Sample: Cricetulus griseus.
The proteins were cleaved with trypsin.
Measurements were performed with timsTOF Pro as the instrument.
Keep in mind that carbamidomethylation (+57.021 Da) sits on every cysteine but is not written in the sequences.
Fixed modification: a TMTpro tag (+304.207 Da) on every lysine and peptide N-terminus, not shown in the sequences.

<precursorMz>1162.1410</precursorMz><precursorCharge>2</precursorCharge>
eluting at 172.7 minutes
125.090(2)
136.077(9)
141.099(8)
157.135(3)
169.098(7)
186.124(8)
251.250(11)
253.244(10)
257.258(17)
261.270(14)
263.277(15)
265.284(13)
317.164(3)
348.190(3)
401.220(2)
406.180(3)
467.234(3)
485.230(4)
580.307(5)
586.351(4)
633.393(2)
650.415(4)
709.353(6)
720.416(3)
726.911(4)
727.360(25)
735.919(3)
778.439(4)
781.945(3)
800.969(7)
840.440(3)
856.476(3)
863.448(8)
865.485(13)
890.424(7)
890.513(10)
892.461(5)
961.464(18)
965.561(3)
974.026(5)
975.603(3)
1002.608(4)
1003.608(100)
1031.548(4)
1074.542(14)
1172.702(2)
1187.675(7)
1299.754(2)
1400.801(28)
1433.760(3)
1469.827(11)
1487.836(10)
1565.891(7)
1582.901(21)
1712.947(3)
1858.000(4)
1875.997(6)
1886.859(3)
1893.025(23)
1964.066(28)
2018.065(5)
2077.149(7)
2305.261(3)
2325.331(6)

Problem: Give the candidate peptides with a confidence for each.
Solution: GASLSGLLPAQTSLEYALLD (confident, 99%)

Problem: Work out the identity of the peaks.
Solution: 1433.760 [y13], 633.393 [b4], 720.416 [b5], 890.513 [b7], 1003.608 [b8], 1299.754 [b11], 1400.801 [b12], 1487.836 [b13], 1893.025 [b16], 1964.066 [b17], 2077.149 [b18], 1469.827 [b13-H2O], 1582.901 [b14-H2O], 1712.947 [b15-NH3], 1875.997 [b16-NH3], 169.098 [internal-PA], 348.190 [internal-YAL], 136.077 [immonium Y]